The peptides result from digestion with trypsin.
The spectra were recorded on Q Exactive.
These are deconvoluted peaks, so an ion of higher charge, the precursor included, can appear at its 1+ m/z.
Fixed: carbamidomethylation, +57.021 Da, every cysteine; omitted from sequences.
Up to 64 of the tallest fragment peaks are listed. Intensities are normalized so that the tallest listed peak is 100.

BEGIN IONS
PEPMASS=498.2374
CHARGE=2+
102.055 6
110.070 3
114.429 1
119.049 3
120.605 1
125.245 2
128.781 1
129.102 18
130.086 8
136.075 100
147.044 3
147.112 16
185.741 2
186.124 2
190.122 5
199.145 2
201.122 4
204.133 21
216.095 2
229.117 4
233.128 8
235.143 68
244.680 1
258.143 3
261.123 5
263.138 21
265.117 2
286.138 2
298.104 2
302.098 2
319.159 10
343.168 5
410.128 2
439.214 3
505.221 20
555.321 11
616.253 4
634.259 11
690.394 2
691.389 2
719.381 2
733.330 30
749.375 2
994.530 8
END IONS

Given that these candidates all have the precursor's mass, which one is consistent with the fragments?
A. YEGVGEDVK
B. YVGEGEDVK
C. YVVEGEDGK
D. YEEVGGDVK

(C)

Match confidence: almost certain
Peak assignments:
  136.08 imm(Y)
  235.14 a_2
  733.33 y_7
  204.13 y_2
  263.14 b_2
  505.22 y_5
  129.10 y_1-H2O
  147.11 y_1
  634.26 y_6
  319.16 y_3
  130.09 y_1-NH3
  102.06 imm(E)
  616.25 y_6-H2O
  229.12 internal VE
  201.12 internal VE-CO
  286.14 internal VEG
  186.12 y_2-H2O
  302.10 internal GED